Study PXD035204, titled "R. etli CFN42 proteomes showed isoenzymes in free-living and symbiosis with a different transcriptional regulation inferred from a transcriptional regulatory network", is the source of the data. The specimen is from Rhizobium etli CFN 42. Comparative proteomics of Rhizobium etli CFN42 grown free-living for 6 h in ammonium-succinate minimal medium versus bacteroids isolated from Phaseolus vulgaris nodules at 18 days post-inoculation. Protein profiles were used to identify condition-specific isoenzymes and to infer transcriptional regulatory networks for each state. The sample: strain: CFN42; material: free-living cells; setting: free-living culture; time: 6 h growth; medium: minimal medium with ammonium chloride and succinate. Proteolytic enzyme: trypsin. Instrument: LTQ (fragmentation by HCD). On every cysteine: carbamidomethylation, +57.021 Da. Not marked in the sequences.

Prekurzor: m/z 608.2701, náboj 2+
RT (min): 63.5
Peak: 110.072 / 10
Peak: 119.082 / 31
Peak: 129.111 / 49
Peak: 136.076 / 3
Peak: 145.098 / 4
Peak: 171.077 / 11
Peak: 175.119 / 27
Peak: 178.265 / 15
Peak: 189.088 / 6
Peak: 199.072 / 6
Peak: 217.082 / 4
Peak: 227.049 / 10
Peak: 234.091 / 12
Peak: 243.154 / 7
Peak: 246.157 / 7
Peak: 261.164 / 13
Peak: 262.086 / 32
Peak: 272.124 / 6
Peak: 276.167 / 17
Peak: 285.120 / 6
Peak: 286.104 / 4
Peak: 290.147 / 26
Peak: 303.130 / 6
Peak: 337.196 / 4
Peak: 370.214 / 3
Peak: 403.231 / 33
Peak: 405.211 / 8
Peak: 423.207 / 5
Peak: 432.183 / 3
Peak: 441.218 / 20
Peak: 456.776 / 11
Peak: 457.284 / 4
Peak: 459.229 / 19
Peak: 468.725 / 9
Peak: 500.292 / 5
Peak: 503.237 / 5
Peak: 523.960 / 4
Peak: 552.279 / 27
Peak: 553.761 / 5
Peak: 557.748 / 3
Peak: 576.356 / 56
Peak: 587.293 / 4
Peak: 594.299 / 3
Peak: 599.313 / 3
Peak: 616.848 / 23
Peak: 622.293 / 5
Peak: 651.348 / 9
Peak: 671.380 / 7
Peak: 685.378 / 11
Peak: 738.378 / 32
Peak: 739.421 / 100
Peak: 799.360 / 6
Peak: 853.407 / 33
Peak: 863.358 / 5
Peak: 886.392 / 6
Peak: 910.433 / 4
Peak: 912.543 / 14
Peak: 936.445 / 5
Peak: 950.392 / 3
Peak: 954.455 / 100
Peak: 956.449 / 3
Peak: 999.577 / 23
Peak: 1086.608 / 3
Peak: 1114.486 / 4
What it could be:
  TCTDSVFETR, firm
Chemical formula: C49H78N14O20S
Mass error: +1.6 ppm
Share of listed intensity explained: 34%
Backbone bonds with an ion: 9 of 9
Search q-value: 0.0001
Source protein: UvrABC system protein C (uvrC, Q2KA54)
Observed mass: 1214.526 Da
Residues the ladder does not order: none
Ions assigned: y1 at 175.119, a2 at 234.091, b2 at 262.086, y2 at 276.167, y3 at 405.211, y8-H2O²⁺ at 468.725, y4 at 552.279, y9²⁺ at 557.748, y5 at 651.348, y6 at 738.378, y7 at 853.407, y8-H2O at 936.445, y8 at 954.455, y9 at 1114.486